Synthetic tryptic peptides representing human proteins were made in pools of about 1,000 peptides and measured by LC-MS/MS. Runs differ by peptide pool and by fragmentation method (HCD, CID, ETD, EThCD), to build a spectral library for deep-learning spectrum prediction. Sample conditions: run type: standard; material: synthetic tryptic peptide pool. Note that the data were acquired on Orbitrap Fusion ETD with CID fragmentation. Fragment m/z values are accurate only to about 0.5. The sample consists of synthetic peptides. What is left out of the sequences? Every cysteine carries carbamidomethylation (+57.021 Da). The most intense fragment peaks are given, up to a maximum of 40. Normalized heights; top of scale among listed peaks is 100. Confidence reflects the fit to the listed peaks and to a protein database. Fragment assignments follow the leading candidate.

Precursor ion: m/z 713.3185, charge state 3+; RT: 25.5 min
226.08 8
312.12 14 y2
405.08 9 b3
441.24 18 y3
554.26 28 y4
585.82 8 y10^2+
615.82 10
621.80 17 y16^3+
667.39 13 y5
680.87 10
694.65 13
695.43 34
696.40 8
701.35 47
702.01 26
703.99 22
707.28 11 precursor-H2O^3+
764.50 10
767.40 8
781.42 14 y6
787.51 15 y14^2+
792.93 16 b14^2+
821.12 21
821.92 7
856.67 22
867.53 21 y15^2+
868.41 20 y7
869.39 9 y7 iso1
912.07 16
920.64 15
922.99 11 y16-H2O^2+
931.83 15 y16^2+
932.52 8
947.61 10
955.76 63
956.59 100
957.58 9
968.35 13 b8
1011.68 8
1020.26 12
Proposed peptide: CDECGKAFSQSSNLIEHR
Match confidence: very strong
Modifications: only the fixed ones
Calculated mass: 2136.9317 Da
Explained intensity: 34%
Backbone bonds with an ion: 10 of 17
Order not shown by the fragments: C1-D2, G5-F8, S9-S11, H17-R18